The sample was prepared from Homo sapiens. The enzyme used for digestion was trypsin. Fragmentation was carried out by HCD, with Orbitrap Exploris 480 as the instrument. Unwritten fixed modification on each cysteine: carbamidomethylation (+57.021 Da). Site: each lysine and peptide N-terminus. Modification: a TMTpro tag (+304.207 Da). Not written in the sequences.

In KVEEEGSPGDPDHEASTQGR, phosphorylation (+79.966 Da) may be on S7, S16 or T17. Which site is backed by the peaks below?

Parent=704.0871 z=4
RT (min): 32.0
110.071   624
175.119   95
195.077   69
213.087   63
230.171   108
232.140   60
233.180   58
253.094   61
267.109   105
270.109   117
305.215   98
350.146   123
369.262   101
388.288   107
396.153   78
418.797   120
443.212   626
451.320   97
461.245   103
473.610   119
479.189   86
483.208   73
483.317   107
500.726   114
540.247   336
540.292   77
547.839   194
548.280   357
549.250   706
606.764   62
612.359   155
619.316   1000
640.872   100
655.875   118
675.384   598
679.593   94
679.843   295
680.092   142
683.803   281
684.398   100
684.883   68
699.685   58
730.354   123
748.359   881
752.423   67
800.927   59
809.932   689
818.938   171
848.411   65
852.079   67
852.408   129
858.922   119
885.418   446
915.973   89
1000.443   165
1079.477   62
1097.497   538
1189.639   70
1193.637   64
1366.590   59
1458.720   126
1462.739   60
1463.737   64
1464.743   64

The residue carrying it is S7: KVEEEGS(ph)PGDPDHEASTQGR. y10++ at 549.250, y6 at 619.316 and y7 at 748.359 can be matched with the modification on S7, but not with it on S16. What is seen for y10++ at 549.250, y6 at 619.316 and y7 at 748.359 fits S7 and does not fit T17.

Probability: 0.99
Annotated peaks: 110.07 -> immonium H; 175.12 -> y1; 213.09 -> internal-DP; 232.14 -> y2; 253.09 -> internal-DH; 267.11 -> internal-HE; 270.11 -> internal-PGD; 305.22 -> whole tag; 350.15 -> internal-PDH; 369.26 -> b1++; 418.80 -> b2++; 443.21 -> y8++; 461.25 -> y4; 479.19 -> internal-PDHE; 483.32 -> b3++; 500.73 -> y9++; 540.25 -> y10-H2O++; 547.84 -> b4++; 548.28 -> y5; 549.25 -> y10++; 606.76 -> y11++; 612.36 -> b5++; 619.32 -> y6; 640.87 -> b6++; 675.38 -> b7-H3PO4++; 679.59 -> precursor-H3PO4++++; 679.84 -> precursor-H3PO4++++ isotope; 680.09 -> precursor-H3PO4++++ 2nd isotope; 683.80 -> y13++; 730.35 -> y7-H2O; 748.36 -> y7; 752.42 -> b9-H3PO4++; 809.93 -> b10-H3PO4++; 858.92 -> b10++; 885.42 -> y8; 915.97 -> b12-H3PO4++; 1000.44 -> y9; 1079.48 -> y10-H2O; 1097.50 -> y10; 1366.59 -> y13